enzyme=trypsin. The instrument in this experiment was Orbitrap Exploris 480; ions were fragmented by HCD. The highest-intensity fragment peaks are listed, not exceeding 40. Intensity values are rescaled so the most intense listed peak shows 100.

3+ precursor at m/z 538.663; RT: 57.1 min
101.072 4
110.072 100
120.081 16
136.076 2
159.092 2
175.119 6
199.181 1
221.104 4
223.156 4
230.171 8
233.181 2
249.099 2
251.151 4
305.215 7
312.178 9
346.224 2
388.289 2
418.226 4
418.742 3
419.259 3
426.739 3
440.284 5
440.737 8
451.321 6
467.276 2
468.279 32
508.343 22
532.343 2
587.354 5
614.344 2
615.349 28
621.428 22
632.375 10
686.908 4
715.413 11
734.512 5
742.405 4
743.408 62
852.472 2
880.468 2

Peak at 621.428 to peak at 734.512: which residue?
The gap comes to 113.084. The residue that fits is leucine or isoleucine (L/I), residue mass 113.084.

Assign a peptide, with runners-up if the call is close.
[TMTpro]-YFQHLLGK[TMTpro]
Estimated confidence: firm, 99%

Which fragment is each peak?
451.321 [y1], 508.343 [y2], 621.428 [y3], 734.512 [y4], 468.279 [b1], 615.349 [b2], 743.408 [b3], 880.468 [b4], 440.737 [b4^2], 440.284 [a1], 587.354 [a2], 715.413 [a3], 852.472 [a4], 223.156 [internal-HL-CO], 251.151 [internal-HL], 101.072 [immonium Q], 110.072 [immonium H], 120.081 [immonium F], 136.076 [immonium Y], 305.215 [intact tag]

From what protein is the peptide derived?
Hypoxia up-regulated protein 1 (Hyou1, Q9JKR6), residues 99 to 106.